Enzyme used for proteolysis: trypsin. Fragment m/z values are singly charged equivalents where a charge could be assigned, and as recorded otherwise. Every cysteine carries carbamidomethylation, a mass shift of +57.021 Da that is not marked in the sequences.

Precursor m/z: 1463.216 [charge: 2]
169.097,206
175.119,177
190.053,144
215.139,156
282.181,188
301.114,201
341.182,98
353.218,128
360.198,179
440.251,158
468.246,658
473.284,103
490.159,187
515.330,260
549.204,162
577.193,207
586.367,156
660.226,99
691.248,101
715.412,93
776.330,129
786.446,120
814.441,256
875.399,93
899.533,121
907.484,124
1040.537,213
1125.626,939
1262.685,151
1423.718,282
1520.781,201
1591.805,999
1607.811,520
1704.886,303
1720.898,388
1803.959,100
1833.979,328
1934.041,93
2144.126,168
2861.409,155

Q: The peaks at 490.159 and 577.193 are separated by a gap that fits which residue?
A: Observed difference: 87.034. Matching residue: serine (S). Residue mass: 87.032.

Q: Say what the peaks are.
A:
  175.119 y1
  190.053 b1
  301.114 int. EGN
  360.198 y3
  473.284 y4
  490.159 b4
  577.193 b5
  586.367 y5
  660.226 b6-18
  715.412 y6
  786.446 y7
  899.533 y8
  1125.626 y10
  1262.685 y11
  1520.781 y14
  1607.811 y15
  1720.898 y16
  1833.979 y17
  2144.126 y20-17

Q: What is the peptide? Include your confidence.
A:
1) [+42.0106]-M[+15.9949]EGNSTSDIVIISGNSHPELAELIANR: 99%

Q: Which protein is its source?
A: SFRICE_005562 (SFRICE_005562, A0A2H1VT34, Spodoptera frugiperda), residues 27 to 53 (other genes whose proteins hold it: 1).

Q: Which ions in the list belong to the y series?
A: y1, y3, y4, y5, y6, y7, y8, y10, y11, y14, y15, y16 and y17.

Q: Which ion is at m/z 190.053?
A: m/z 190.053 is assigned as b1, that is, the first residue (M), charge 1+.